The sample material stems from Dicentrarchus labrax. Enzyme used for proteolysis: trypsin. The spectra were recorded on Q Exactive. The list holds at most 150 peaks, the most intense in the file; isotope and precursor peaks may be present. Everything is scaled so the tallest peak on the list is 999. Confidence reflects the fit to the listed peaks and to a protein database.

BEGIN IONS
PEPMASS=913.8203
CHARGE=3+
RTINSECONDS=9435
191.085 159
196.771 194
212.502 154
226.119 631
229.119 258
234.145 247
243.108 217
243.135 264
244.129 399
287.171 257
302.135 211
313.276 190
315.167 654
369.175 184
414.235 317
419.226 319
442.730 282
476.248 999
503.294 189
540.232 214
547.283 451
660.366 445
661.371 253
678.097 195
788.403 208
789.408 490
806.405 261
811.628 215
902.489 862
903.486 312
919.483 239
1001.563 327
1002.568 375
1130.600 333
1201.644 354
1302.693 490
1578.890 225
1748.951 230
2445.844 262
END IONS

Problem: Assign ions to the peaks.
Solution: 476.248 (y5), 902.489 (y9), 315.167 (b4), 226.119 (b3-18), 789.408 (y8), 1302.693 (y13), 547.283 (y6), 660.366 (y7), 244.129 (b3), 1002.568 (y10 M+1), 1201.644 (y12), 1130.600 (y11), 1001.563 (y10), 419.226 (y4), 414.235 (b5), 903.486 (y9 M+1), 243.135 (int LE), 806.405 (b9), 229.119 (int EV), 287.171 (y3-18), 661.371 (y7 M+1), 234.145 (y2), 919.483 (b10), 243.108 (int AGN), 302.135 (int TAE), 788.403 (b9-18)

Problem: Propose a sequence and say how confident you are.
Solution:
  ATAAVYSAAILEYLTAEVLELAGNASK	99%

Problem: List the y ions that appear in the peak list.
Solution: y2, y4, y5, y6, y7, y8, y9, y10, y11, y12 and y13.